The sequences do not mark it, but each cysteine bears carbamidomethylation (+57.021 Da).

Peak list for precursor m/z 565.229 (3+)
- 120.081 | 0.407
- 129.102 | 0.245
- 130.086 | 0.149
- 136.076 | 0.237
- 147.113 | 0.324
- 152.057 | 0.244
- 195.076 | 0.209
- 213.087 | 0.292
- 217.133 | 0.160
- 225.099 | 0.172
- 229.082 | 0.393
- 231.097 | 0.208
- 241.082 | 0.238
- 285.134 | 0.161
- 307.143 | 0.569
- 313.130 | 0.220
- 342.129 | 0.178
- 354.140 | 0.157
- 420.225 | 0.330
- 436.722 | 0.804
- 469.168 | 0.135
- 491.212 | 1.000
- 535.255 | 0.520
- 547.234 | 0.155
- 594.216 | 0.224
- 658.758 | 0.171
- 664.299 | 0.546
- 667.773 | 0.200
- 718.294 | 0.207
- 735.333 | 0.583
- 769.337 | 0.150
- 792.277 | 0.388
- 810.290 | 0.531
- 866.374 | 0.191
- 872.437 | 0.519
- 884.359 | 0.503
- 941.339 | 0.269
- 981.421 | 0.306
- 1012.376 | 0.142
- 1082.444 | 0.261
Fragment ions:
- 147.113: y1
- 307.143: y2
- 420.225: y3
- 535.255: y4
- 664.299: y5
- 735.333: y6
- 866.374: y7
- 1082.444: y9
- 667.773: y11^2
- 718.294: y12^2
- 129.102: y1-H2O
- 130.086: y1-NH3
- 241.082: b2-H2O
- 342.129: b3-H2O
- 594.216: b5-H2O
- 810.290: b7-H2O
- 941.339: b8-H2O
- 1012.376: b9-H2O
- 231.097: a2
- 225.099: internal-HS
- 354.140: internal-TN[+0.9840]H
- 469.168: internal-N[+0.9840]HSE
Call: EETN[+0.9840]HSEMAEDLCK [99%]
Formula: C66H104N18O30S2
Theoretical neutral mass: 1692.6607 Da
Cleavages seen: 10 of 13
Protein match: DNA-binding protein Ikaros (IKZF1, Q13422)
Location: 242-255
Order not shown by the fragments: N4-H5, S6-E7

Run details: Species of origin: Homo sapiens. Sample details: material: peripheral blood mononuclear cell nuclear extract; treatment: none (nuclear proteome); extract: nuclear extract, FASP digest; method: label-free, SAX fractionation; fraction: SAX pH 3. The peptides result from digestion with trypsin. The technique used to fragment the peptides was HCD.